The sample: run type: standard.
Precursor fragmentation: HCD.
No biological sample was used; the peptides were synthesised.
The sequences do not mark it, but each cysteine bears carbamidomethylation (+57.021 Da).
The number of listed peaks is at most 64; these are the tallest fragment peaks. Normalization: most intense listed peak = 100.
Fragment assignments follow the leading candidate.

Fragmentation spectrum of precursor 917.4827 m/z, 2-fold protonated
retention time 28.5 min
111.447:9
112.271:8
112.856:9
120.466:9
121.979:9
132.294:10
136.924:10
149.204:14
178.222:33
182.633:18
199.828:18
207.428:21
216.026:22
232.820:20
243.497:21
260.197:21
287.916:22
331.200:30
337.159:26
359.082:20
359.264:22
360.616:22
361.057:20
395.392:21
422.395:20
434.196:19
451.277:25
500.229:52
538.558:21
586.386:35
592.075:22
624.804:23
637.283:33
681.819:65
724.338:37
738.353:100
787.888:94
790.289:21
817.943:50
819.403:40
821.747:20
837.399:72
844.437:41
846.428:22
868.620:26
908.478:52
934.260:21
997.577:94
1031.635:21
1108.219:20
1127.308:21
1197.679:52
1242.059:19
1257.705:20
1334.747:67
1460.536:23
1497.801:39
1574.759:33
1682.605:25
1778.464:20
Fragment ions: y2 at 260.20 | y3 at 359.26 | y5 at 586.39 | y9 at 997.58 | y11 at 1197.68 | y12 at 1334.75 | y13 at 1497.80 | y14^2 at 817.94 | b4 at 337.16 | b5 at 500.23 | b6 at 637.28 | b8 at 837.40 | b13^2 at 681.82 | b14^2 at 738.35 | b15 at 1574.76 | b15^2 at 787.89 | b16^2 at 844.44 | b8-18 at 819.40 | p-18^2 at 908.48
Putative peptide: GAAHYHSLPAQDNLVLK
Match confidence: 99%
Mods: none; Theoretical neutral mass: 1832.9533 Da; Precursor mass error: -1.4 ppm; Intensity explained: 55%; Cleavages seen: 10 of 16; Order not fixed by the main ion series: G1-A3, S7-L8, P9-D12